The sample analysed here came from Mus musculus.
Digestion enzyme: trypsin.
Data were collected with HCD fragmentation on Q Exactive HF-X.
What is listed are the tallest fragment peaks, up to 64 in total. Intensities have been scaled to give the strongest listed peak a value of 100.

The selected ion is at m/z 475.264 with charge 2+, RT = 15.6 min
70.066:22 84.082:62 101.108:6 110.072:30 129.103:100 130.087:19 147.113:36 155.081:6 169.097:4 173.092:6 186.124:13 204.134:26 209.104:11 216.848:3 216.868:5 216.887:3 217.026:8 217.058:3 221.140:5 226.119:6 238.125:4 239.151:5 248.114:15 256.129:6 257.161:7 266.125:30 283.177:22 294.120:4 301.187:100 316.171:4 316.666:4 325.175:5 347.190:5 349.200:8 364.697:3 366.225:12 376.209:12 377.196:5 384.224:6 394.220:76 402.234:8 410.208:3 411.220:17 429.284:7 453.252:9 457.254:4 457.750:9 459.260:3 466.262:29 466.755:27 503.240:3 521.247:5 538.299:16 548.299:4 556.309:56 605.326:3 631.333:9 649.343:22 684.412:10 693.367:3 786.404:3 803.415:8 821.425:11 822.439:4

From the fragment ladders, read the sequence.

The precursor sits at m/z 475.264 with charge 2+, so the neutral mass is 948.513 Da.

y ladder, starting at 19.018 for water plus a proton, read from the C-terminus:
y1 147.113: +128.095 = K
y2 204.134: +57.021 = G
y3 301.187: +97.053 = P
y4 402.234: +101.047 = T
y5 459.260: +57.026 = G
y6 556.309: +97.049 = P
y7 693.367: +137.058 = H
y 821.425: +128.058 = perhaps Q, or A + G (order unknown)
Subtracting the last y ion from MH+: 128.10 = K

b ions: N-terminus first, starting mass one proton (1.007):
b2 186.124: +185.117 = perhaps G + K (order unknown)
b3 257.161: +71.037 = A
b4 394.220: +137.059 = H
b6 548.299: +154.079 = perhaps G + P (order unknown)
b7 649.343: +101.044 = T
b9 803.415: +154.072 = perhaps G + P (order unknown)
From the last b ion to the whole peptide (MH+ - H2O): 128.10 = K

Between the cleavages of b 186.124 and y 821.425, by the precursor mass: 57.02 = G

Sequence matched: KGAHPGTPGK (theoretical mass 948.514 Da).

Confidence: 0.99
Peak annotations: {"Imm-P": 70.066, "Imm-K-NH3": 84.082, "a1": 101.108, "Imm-H": 110.072, "y1-H2O": 129.103, "y1-NH3": 130.087, "y1": 147.113, "int. PG": 155.081, "b2-NH3": 169.097, "b2": 186.124, "y2": 204.134, "int. AH": 209.104, "b3-H2O": 239.151, "int. PGT": 256.129, "b3": 257.161, "int. GAH": 266.125, "y3-H2O": 283.177, "y3": 301.187, "b7-H2O 2+": 316.171, "b7-NH3 2+": 316.666, "b7 2+": 325.175, "y7 2+": 347.190, "b8-H2O 2+": 364.697, "a4": 366.225, "b4-H2O": 376.209, "b4-NH3": 377.196, "y4-H2O": 384.224, "b4": 394.220, "y4": 402.234, "y9 2+": 411.220, "y5": 459.260, "p-H2O 2+": 466.262, "p-NH3 2+": 466.755, "y6-H2O": 538.299, "b6": 548.299, "y6": 556.309, "b7-H2O": 631.333, "b7": 649.343, "y7": 693.367, "b9": 803.415, "y9": 821.425}